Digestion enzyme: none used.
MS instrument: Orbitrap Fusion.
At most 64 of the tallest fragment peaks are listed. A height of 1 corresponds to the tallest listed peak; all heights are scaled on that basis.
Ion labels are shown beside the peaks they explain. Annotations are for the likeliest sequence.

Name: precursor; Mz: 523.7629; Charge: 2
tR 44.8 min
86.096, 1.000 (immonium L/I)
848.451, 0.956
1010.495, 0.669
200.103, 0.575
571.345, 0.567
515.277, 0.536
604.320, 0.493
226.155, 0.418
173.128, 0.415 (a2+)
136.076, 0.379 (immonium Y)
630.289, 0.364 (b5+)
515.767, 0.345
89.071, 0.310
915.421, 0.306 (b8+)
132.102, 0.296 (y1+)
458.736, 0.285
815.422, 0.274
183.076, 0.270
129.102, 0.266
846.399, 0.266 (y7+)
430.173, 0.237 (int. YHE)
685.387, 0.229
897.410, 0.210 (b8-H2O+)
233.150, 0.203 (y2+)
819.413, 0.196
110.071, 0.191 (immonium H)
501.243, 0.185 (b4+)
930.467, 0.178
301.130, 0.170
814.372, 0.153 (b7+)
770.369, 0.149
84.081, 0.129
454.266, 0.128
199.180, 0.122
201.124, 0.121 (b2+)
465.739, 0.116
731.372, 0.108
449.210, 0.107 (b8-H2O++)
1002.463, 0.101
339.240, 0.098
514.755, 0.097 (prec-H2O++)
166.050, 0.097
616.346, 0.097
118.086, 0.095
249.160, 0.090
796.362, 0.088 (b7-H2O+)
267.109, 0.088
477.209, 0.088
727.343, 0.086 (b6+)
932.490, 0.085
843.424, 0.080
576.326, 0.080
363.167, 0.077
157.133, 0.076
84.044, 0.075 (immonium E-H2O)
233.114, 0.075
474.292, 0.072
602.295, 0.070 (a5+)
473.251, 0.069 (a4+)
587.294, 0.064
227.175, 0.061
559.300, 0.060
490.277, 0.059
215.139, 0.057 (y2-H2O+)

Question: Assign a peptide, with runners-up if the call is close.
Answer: SIYHEPSTI
Probability: 0.99
Likely co-fragmented peptide: AQYNPKLDV (2+), giving y1+ 118.09, b2+ 200.10, y2+ 233.11, b3+ 363.17, y4+ 474.29, b4+ 477.21, y5+ 571.35, y6+ 685.39, y7+ 848.45, b8+ 930.47